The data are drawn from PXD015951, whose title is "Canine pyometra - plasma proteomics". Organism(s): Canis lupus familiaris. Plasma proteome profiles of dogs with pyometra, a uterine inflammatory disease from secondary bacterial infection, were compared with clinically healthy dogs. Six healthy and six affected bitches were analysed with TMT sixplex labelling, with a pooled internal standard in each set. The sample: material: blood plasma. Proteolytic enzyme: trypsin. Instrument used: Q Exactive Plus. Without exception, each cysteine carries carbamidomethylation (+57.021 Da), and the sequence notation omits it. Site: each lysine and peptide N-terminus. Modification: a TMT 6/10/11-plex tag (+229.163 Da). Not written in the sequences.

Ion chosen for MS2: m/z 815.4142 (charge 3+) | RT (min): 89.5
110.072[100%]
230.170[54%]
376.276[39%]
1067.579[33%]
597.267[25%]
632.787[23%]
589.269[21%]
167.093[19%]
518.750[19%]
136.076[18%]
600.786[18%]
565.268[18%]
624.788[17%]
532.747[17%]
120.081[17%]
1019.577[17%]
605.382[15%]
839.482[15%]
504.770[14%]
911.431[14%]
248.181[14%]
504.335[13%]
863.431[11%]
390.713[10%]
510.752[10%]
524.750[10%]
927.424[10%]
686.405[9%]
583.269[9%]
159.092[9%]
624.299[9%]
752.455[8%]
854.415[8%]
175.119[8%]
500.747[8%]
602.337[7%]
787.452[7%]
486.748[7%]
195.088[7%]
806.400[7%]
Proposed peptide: FSCM(+15.99)VGHEALPMSFTQK (uncertain, 60%); alternatively FSCMVGHEALPM(+15.99)SFTQK (outside chance, 25%); alternatively FSCMVGH(+15.99)EALPMSFTQK (outside chance, 10%)
Too few site-determining ions to place the modification firmly.
Neutral mass: 2443.221 Da
Marked peaks (top candidate): immonium H = 110.072; immonium F = 120.081; internal GH-CO = 167.093; internal GH = 195.088; whole tag = 230.170; y1 = 376.276; y2 = 504.335; b7²⁺ = 532.747; b8²⁺ = 597.267; y3 = 605.382; b3 = 624.299; b9²⁺ = 632.787; y4 = 752.455; y5 = 839.482; b6-CH4SO = 863.431; b6 = 927.424; y7 = 1067.579